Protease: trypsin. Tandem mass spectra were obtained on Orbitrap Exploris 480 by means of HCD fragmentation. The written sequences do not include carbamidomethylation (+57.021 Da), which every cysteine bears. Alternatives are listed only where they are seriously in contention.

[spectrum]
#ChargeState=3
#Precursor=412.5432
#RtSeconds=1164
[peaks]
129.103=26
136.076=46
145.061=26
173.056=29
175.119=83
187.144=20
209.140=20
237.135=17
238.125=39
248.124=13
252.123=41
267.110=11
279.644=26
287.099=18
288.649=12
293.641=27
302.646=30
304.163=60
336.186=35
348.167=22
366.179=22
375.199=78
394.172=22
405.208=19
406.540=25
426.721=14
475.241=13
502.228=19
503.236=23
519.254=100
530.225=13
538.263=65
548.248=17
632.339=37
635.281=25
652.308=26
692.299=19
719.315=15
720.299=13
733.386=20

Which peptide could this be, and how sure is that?
HVEHTINTER
Certainty: near certain

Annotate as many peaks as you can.
175.119 y1, 209.140 a2, 237.135 b2, 252.123 b4++, 267.110 internal EH, 293.641 b5-H2O++, 302.646 b5++, 304.163 y2, 348.167 b3-H2O, 366.179 b3, 405.208 y3, 406.540 prec-H2O+++, 426.721 y7-H2O++, 475.241 a4, 502.228 y4-NH3, 503.236 b4, 519.254 y4, 632.339 y5, 733.386 y6